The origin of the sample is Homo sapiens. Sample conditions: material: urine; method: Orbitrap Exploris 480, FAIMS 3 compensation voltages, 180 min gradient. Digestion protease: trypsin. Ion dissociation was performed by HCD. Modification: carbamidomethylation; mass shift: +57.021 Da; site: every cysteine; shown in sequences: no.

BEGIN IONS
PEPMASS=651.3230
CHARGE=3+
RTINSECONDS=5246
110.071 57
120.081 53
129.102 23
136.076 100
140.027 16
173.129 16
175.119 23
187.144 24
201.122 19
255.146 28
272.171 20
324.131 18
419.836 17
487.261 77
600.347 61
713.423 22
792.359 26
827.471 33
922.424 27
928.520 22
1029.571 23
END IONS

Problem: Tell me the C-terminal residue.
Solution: Arginine (R)

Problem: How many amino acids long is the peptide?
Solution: Length: 18 residues.

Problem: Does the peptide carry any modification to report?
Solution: Negative.

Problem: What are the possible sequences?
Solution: YDGSGQIAMTTNLLSQPR
Certainty: 99%
Other candidates: nothing close

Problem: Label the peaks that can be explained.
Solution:
136.076: Y immonium
173.129: int LS-28
175.119: y1
201.122: int LS
255.146: y2-17
272.171: y2
487.261: y4
600.347: y5
713.423: y6
792.359: b8
827.471: y7
928.520: y8
1029.571: y9

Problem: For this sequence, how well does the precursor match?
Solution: The calculated m/z comes out at 651.3229, for an error of +0.1 ppm.